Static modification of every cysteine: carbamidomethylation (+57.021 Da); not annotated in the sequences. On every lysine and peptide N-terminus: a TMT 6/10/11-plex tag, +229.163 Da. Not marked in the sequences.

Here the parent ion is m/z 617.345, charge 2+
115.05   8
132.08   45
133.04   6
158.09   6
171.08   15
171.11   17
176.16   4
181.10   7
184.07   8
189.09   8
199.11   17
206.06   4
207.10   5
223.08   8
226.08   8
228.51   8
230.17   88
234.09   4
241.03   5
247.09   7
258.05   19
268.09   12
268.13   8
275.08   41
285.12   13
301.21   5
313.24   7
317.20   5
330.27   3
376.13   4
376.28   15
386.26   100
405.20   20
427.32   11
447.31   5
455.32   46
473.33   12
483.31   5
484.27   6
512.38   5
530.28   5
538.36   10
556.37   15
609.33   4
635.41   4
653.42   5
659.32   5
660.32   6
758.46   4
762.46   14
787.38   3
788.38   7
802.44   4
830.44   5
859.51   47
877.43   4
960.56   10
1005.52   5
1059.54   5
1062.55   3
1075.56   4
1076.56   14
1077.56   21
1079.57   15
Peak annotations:
230.17  tag ion
376.28  y1
447.31  y2
530.28  b3
659.32  b4
787.38  b5
Shortlist:
* GNEEQAK [90%]
Molecular formula: C46[13C]8H90N12[15N]2O18 | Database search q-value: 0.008 | Protein match: NADP-dependent 3-hydroxy acid dehydrogenase (YMR226C, Q05016) | Residues: 212-218 | Protein's organism: Saccharomyces cerevisiae | Measured neutral mass: 1232.675 Da | Order not shown by the fragments: G1-E3

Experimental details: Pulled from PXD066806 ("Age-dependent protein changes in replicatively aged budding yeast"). The origin of the sample is Saccharomyces cerevisiae. Sample details: strain: BY4743 (diploid); material: isolated nuclei. Digestion protease: trypsin. The measurements were made on Q Exactive.